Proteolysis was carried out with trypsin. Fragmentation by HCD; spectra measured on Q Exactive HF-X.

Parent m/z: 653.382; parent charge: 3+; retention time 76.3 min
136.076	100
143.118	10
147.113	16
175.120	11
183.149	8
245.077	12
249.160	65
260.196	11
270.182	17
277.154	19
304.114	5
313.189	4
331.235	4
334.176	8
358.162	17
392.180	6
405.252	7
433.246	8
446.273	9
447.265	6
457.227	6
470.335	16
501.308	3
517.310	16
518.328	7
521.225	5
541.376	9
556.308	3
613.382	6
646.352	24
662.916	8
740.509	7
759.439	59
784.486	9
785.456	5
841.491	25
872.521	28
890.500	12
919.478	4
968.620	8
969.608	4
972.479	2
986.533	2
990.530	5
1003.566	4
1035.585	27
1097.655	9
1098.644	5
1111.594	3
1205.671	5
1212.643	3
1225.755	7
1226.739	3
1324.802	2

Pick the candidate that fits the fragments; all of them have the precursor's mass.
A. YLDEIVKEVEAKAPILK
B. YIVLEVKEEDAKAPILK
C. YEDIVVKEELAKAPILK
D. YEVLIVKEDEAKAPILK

Pick A, YLDEIVKEVEAKAPILK. A count of matched b and y ions gives 16 for A, 7 for B, 6 for C and 6 for D.

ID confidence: very strong, 99%
Peaks accounted for: immonium Y 136.076, a2 249.160, y15 2+ 841.491, b2 277.154, int(LDE) 358.162, y4 470.335, y1 147.113, int(DE) 245.077, y2 260.196, y5 541.376, y10 1097.655, y9 968.620, y12 2+ 662.916, y7 740.509, y11 1225.755, y11 2+ 613.382, b3 392.180, int(DEIV) 457.227, b8 990.530, b4 521.225, y12 1324.802
Likely also present: VGIYILEAGLTR (2+, m/z 652.88): y1 175.120, b3 270.182, b4 433.246, y4 446.273, y5 517.310, y6 646.352, y7 759.439, y8 872.521, y9 1035.585